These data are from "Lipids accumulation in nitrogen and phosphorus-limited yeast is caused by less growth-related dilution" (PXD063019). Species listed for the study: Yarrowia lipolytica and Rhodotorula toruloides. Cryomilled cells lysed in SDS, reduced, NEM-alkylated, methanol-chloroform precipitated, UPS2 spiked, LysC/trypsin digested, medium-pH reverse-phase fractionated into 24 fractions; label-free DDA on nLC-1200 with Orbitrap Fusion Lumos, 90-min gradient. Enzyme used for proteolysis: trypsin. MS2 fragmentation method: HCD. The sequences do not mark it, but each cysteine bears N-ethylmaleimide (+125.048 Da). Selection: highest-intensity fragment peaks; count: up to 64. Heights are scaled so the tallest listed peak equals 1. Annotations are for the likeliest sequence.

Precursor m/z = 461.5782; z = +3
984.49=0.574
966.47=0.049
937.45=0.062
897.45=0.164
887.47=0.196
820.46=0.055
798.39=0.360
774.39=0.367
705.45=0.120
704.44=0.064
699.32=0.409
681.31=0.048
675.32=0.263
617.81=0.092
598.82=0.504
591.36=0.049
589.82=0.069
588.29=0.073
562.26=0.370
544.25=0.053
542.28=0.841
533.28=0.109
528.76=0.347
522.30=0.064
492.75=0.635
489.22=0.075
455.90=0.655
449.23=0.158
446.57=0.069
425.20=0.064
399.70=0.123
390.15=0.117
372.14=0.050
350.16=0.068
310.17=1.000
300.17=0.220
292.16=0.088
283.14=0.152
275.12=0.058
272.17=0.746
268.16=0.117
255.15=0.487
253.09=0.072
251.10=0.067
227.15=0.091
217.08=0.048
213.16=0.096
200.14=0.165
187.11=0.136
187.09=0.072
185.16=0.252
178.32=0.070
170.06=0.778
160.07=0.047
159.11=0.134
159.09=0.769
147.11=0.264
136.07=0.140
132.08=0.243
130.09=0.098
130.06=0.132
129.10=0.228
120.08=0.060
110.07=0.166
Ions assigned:
110.07,imm(H)
129.10,y1-H2O
130.09,y1-NH3
136.07,imm(Y)
147.11,y1
159.09,imm(W)
159.11,internal VS-CO
185.16,internal LV-CO
187.11,internal VS
213.16,internal LV
253.09,internal HD
272.17,a2
275.12,internal HH
292.16,y2-H2O
300.17,b2
310.17,y2
350.16,y5++
390.15,internal HHD
399.70,y6++
425.20,y3
449.23,y7++
455.90,parent-NH3+++
489.22,internal VHHD
492.75,y8++
533.28,y9-H2O++
542.28,y9++
544.25,y4-H2O
562.26,y4
589.82,y10-H2O++
598.82,y10++
681.31,y5-H2O
699.32,y5
798.39,y6
897.45,y7
966.47,y8-H2O
984.49,y8
ID: WLVSVVHHDYK [almost certain]
Molecular formula: C66H95N17O16
Theoretical neutral mass: 1381.7143 Da
Error: -1.1 ppm
Observed mass: 1381.713 Da
Residues whose order the peaks leave open: none